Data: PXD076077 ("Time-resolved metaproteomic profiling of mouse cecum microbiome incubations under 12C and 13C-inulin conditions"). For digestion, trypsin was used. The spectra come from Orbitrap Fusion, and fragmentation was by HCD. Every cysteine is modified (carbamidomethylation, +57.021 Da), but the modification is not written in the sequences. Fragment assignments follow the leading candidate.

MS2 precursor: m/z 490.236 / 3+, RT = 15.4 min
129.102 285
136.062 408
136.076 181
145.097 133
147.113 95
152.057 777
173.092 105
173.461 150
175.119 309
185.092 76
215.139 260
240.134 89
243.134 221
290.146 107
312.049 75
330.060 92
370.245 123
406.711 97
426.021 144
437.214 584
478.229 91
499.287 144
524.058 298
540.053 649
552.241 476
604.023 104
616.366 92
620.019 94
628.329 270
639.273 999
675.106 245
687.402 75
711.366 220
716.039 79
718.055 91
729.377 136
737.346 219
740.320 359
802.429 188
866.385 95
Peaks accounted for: [(175.119, "y1"), (290.146, "y2"), (437.214, "y3"), (552.241, "y4"), (639.273, "y5"), (740.320, "y6"), (370.245, "b3"), (499.287, "b4"), (628.329, "b5"), (729.377, "b6"), (240.134, "b2-NH3"), (711.366, "b6-H2O"), (406.711, "b7-H2O++"), (215.139, "int(IE-CO)"), (243.134, "int(IE)")]
Suggested sequence: KQIEETTSDFDR [0.99]
Mods: none
Theoretical neutral mass: 1467.6842 Da
Share of listed intensity explained: 48%
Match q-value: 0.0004
Observed mass: 1467.686 Da
Order not shown by the fragments: K1-I3